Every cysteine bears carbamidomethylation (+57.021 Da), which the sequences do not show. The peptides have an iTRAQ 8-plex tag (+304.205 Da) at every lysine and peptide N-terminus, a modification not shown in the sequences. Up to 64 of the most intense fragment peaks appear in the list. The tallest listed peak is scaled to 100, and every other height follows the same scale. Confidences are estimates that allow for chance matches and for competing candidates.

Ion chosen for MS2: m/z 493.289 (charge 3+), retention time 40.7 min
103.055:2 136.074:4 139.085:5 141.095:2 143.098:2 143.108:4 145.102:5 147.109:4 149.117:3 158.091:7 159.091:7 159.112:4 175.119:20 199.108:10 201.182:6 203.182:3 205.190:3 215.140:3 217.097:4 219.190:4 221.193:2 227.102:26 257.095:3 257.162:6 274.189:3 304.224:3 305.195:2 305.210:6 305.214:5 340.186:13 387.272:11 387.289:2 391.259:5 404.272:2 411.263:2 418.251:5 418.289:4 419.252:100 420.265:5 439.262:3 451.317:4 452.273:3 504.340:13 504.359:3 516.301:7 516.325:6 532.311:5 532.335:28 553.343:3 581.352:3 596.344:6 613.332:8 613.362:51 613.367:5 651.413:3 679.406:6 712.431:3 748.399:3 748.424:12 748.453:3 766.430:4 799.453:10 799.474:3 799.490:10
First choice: NIFSVPEIVR, 99%
PTMs: only the fixed ones
Matched intensity: 57%
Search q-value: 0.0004
From protein: Exocyst complex component 3 (EXOC3, A0ABI7VQD9)
Location: 118-127
Species: Felis catus
What each peak is:
y(1)-NH3 158.091
y(1) 175.119
int PE-CO 199.108
int PE 227.102
y(2)-NH3 257.162
y(2) 274.189
intact tag 305.214
int PEI 340.186
y(3) 387.272
a(1) 391.259
b(1) 419.252
a(2) 504.340
b(2) 532.335
y(5)-NH3 596.344
y(5) 613.367
a(3) 651.413
b(3) 679.406
y(6) 712.431
b(4)-H2O 748.424
b(4) 766.430
y(7) 799.474

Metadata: Species sampled: Felis catus. Sample conditions: time: 7 days post-infection. The digest was prepared with trypsin. Mass spectrometer: TripleTOF 5600.